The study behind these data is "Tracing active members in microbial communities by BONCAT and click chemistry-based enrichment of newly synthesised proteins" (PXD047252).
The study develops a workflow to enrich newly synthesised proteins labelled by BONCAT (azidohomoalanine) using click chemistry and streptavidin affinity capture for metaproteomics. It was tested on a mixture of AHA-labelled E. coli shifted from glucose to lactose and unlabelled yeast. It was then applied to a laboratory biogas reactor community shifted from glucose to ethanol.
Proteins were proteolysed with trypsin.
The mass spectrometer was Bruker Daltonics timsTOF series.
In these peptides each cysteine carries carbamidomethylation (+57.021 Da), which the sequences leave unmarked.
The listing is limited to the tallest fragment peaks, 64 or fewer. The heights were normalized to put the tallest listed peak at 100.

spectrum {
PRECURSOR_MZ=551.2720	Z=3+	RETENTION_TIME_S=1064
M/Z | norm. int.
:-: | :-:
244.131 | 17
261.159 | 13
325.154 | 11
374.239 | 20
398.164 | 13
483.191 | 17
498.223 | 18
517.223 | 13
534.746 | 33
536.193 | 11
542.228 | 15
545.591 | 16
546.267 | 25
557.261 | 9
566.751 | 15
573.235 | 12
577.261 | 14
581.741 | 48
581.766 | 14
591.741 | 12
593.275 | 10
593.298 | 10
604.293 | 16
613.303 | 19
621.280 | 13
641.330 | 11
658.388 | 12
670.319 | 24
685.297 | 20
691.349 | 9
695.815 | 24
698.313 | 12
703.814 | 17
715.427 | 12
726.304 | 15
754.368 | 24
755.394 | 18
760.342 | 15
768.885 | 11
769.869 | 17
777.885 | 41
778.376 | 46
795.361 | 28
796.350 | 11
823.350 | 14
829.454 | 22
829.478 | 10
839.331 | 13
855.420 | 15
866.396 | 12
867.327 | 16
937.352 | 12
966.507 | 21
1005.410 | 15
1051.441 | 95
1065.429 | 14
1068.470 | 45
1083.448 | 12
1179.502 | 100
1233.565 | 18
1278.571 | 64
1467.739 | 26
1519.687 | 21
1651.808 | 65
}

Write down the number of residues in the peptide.
Peptide length = 14 residues.

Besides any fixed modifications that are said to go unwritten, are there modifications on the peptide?
The answer is no.

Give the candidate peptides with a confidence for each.
1) PSKDEEHNNQVLNK	0.99

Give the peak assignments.
b10	1179.502
b9	1051.441
prec	1651.808
b11	1278.571
b10-NH3²⁺	581.741
y13²⁺	777.885
a7	795.361
y12	1467.739
y11²⁺	670.319
y7	829.454
y8	966.507
y3	374.239
y2-NH3	244.131
prec-NH3³⁺	545.591
y10-NH3²⁺	604.293
b7	823.350
y2	261.159
b9-H2O²⁺	517.223
y13-H2O²⁺	768.885
b5	557.261